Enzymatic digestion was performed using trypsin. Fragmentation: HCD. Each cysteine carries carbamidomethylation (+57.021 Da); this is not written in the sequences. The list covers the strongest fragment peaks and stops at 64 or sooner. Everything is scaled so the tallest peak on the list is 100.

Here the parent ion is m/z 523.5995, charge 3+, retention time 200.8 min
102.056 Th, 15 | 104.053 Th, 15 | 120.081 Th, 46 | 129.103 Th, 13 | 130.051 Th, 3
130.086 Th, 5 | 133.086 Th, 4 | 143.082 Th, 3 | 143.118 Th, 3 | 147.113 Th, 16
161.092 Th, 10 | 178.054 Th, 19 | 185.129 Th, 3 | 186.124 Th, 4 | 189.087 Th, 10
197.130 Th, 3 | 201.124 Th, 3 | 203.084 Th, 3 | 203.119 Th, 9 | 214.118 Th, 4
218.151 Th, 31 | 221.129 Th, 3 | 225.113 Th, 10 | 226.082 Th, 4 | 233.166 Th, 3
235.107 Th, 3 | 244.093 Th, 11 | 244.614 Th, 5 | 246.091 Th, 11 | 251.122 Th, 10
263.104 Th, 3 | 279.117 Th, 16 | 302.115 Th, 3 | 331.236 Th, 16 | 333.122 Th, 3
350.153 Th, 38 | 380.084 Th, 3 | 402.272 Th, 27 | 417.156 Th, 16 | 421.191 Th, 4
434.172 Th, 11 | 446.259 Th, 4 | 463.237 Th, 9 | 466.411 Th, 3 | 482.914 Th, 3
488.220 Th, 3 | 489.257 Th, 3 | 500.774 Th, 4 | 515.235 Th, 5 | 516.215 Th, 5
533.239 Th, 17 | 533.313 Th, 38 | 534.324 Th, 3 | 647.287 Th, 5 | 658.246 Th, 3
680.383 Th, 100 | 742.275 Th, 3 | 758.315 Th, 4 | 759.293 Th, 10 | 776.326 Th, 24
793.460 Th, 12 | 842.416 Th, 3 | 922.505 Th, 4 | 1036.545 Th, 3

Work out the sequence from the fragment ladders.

Precursor neutral mass is 1567.777 Da (m/z 523.5995, charge state 3+).

Series: y; read from: C-terminus; start: water plus a proton (19.018):
y1 147.113: +128.095 = K
y2 218.151: +71.038 = A
y3 331.236: +113.085 = L/I
y4 402.272: +71.036 = A
y5 533.313: +131.041 = M
y6 680.383: +147.070 = F
y7 793.460: +113.077 = L/I
y8 922.505: +129.045 = E
y9 1036.545: +114.040 = N
Taking the last y ion from MH+ leaves 532.24 = a gap, left open

b ladder as read from the N-terminus, with a proton (1.007) as the base:
b2 189.087: +188.080 = a gap that could be G + M, or S + T
b4 434.172: +245.085 = a gap that could be M + N
b5 533.239: +99.067 = V
b6 647.287: +114.048 = N
b7 776.326: +129.039 = E

Result: <188.080><245.085>VNELFMALAK, incomplete where a mass is shown. Mass does not tell L from I, so L stands for either.

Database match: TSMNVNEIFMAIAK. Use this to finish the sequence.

188.080: TS, 188.080 by calculation
245.085: MN, 245.083 by calculation
Total: 1567.774 Da calculated, 1567.777 Da from the precursor.

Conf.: very high
Peak identities: 680.38 [y6]; 120.08 [immonium F]; 350.15 [int(FMA)]; 533.31 [y5]; 218.15 [y2]; 402.27 [y4]; 776.33 [b7]; 533.24 [b5]; 147.11 [y1]; 279.12 [int(FM)]; 331.24 [y3]; 102.06 [immonium E]; 104.05 [immonium M]; 129.10 [y1-18]; 793.46 [y7]; 246.09 [int(MN)]; 244.09 [int(NE)]; 434.17 [b4]; 161.09 [a2]; 251.12 [int(FM-28)]; 759.29 [b7-17]; 189.09 [b2]; 463.24 [int(IFMA)]; 516.22 [b5-17]; 130.09 [y1-17]; 647.29 [b6]; 515.24 [b5-18]; 226.08 [int(NE-18)]; 186.12 [int(NV-28)]; 758.32 [b7-18]; 922.51 [y8]; 214.12 [int(NV)]; 201.12 [y2-17]; 1036.55 [y9]; 185.13 [int(AI)]; 302.12 [b3-18]; 203.08 [int(MA)]; 333.12 [int(SMN)]